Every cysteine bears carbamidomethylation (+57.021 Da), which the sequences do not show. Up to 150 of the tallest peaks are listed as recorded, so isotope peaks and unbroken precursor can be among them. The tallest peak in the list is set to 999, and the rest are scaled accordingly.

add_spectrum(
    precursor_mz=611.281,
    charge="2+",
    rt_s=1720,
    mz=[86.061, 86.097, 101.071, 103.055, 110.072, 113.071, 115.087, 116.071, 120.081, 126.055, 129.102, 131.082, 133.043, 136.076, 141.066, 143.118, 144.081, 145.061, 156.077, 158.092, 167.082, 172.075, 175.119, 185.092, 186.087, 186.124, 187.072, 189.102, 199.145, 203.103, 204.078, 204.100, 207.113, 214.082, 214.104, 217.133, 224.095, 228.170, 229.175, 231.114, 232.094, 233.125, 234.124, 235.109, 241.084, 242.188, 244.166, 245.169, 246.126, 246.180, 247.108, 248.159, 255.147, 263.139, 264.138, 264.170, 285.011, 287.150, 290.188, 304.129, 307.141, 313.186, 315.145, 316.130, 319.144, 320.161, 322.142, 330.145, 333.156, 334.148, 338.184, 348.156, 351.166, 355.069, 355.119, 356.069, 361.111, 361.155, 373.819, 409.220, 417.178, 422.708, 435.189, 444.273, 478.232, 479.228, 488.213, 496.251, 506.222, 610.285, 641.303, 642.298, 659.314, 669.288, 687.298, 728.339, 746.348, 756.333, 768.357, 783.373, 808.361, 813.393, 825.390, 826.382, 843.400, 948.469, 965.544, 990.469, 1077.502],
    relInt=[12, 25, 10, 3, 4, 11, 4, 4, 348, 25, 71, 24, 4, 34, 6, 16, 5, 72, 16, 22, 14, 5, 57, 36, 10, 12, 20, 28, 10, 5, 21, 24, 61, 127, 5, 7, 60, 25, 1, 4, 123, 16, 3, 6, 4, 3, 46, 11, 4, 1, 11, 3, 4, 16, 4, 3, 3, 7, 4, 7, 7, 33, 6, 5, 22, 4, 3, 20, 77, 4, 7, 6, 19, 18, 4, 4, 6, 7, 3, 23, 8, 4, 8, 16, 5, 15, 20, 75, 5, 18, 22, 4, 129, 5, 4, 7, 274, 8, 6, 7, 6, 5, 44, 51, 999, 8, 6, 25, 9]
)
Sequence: SGSFPSYSAYR
Match confidence: very strong
Alternatives: none in contention
Modified residues: none
Theoretical neutral mass: 1220.5462 Da
Intensity explained: 74%
Bonds covered: 9 of 10
Protein: Collagen alpha-1(XII) chain (Col12a1, Q60847)
Organism: Mus musculus
Measured neutral mass: 1220.547 Da
Residues the ladder does not order: S1-G2
Ions assigned:
| m/z | ion |
|---|---|
| 120.081 | Imm-F |
| 136.076 | Imm-Y |
| 145.061 | b2 |
| 158.092 | y1-NH3 |
| 167.082 | int PS-H2O |
| 175.119 | y1 |
| 185.092 | int PS |
| 204.100 | a3 |
| 207.113 | int SF-CO |
| 214.082 | b3-H2O |
| 232.094 | b3 |
| 235.109 | int SF |
| 304.129 | int YSA-H2O |
| 322.142 | int YSA |
| 330.145 | int PSY-H2O |
| 338.184 | y2 |
| 348.156 | int PSY |
| 361.155 | b4-H2O |
| 409.220 | y3 |
| 435.189 | int PSYS |
| 479.228 | y4-NH3 |
| 496.251 | y4 |
| 506.222 | int PSYSA |
| 641.303 | y5-H2O |
| 659.314 | y5 |
| 669.288 | int PSYSAY |
| 728.339 | y6-H2O |
| 746.348 | y6 |
| 825.390 | y7-H2O |
| 826.382 | y7-NH3 |
| 843.400 | y7 |
| 990.469 | y8 |
| 1077.502 | y9 |

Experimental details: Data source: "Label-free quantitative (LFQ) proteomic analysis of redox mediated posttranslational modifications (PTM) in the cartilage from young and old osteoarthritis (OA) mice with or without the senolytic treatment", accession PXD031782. The sample is from Mus musculus. Digestion of the proteins employed trypsin. Tandem mass spectra were obtained on Q Exactive HF.